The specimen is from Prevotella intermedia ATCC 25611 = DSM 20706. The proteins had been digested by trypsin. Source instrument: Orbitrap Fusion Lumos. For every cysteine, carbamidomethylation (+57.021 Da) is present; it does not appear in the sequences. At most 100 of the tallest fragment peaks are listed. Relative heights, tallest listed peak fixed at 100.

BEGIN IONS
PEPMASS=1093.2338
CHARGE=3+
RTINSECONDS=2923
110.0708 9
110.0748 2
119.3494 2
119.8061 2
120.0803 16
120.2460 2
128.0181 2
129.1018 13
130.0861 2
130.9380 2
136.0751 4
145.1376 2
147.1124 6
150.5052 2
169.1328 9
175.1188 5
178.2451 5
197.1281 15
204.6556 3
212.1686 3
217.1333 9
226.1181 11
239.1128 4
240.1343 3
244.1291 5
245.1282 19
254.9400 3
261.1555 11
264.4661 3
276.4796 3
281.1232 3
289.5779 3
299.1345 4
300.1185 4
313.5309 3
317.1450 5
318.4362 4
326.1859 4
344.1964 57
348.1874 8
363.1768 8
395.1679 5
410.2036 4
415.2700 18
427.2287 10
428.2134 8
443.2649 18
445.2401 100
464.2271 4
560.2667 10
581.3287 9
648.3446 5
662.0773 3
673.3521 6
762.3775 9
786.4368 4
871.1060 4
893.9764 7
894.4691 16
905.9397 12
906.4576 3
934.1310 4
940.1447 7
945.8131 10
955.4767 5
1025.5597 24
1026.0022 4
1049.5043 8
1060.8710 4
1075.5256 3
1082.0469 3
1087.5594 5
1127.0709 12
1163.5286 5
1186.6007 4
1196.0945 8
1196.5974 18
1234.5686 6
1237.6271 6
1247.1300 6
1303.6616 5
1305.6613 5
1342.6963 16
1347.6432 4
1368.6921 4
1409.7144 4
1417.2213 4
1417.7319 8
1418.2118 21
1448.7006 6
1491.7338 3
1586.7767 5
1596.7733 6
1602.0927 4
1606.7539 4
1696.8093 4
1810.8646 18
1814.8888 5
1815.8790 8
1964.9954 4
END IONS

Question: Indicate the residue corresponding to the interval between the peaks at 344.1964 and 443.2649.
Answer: The peaks are 99.0685 apart, matching valine (V) with residue mass 99.0684.

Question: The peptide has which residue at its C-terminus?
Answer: K, lysine.

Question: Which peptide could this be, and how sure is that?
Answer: VPFVPQHTLAANTDYRIDVDPAALLDPSNK (0.99)

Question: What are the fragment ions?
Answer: imm H 110.0708 | imm F 120.0803 | y1-H2O+ 129.1018 | y1-NH3+ 130.0861 | imm Y 136.0751 | y1+ 147.1124 | a2+ 169.1328 | b2+ 197.1281 | internal-PF-CO 217.1333 | internal-PQ 226.1181 | internal-HT 239.1128 | internal-PAA 240.1343 | y2-NH3+ 244.1291 | internal-PF 245.1282 | y2+ 261.1555 | internal-PSN-H2O 281.1232 | internal-PSN 299.1345 | internal-DPS 300.1185 | b3-H2O+ 326.1859 | b3+ 344.1964 | y3+ 348.1874 | internal-PQH 363.1768 | a4+ 415.2700 | y4-H2O+ 427.2287 | y4-NH3+ 428.2134 | b4+ 443.2649 | y4+ 445.2401 | internal-PQHT 464.2271 | y5+ 560.2667 | b11++ 581.3287 | internal-PQHTLA 648.3446 | y6+ 673.3521 | y7+ 786.4368 | y16++ 893.9764 | y10+ 1025.5597 | precursor-NH3+++ 1087.5594 | b20++ 1127.0709 | y22++ 1186.6007 | b23-H2O++ 1237.6271 | y24++ 1305.6613 | y26-NH3++ 1409.7144 | b26++ 1417.2213 | b26++ iso1 1417.7319 | y26++ 1418.2118

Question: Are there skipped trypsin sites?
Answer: The peptide has 1, after R16.

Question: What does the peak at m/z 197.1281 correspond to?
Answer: The peak at m/z 197.1281 is b2+: the first 2 residues (VP), charge 1+.

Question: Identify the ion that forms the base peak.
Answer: m/z 445.2401 = y4+; the last 4 residues (PSNK), charge 1+.

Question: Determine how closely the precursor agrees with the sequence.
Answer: From the calculated m/z, 1093.2332, an error of +0.5 ppm follows.